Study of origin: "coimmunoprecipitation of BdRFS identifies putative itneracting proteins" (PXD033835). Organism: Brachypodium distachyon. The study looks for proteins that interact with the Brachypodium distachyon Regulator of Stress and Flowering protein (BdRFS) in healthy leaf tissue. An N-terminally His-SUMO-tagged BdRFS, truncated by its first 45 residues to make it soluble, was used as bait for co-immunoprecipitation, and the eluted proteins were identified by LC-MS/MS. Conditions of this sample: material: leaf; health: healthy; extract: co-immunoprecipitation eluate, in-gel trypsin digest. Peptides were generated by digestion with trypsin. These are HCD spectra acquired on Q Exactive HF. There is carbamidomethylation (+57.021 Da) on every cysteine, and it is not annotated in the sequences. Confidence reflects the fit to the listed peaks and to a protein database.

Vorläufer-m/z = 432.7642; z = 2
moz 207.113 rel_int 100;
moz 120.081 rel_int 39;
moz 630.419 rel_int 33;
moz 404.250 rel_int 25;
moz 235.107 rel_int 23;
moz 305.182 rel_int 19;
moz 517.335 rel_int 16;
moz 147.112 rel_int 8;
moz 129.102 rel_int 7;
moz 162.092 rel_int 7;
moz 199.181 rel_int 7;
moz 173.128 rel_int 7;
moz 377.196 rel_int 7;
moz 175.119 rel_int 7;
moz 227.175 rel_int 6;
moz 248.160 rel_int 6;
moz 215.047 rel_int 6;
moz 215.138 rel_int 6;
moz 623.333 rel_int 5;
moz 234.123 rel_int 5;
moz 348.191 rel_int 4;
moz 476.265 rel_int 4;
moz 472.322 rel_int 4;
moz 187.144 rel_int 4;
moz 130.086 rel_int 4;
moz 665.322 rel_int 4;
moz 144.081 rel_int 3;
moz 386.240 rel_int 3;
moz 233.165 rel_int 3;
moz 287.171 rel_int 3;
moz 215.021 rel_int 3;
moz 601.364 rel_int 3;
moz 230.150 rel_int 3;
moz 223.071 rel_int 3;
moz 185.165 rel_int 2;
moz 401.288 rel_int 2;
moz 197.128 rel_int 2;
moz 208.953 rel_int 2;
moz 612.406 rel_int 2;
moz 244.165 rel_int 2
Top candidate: SFLIVGTK, 0.99
Chemical formula: C41H69N9O11 | Monoisotopic mass: 863.5117 Da | Error: +2.5 ppm | Cleavages seen: 6 of 7 | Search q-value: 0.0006 | Observed mass: 863.514 Da | Order not shown by the fragments: S1-F2
Assigned peaks: a2 (207.113); imm(F) (120.081); y6 (630.419); y4 (404.250); b2 (235.107); y3 (305.182); y5 (517.335); y1 (147.112); y1-H2O (129.102); int LI-CO (199.181); int LI (227.175); y2 (248.160); b3 (348.191); y1-NH3 (130.086); y4-H2O (386.240); y3-H2O (287.171); y2-H2O (230.150); y6-H2O (612.406)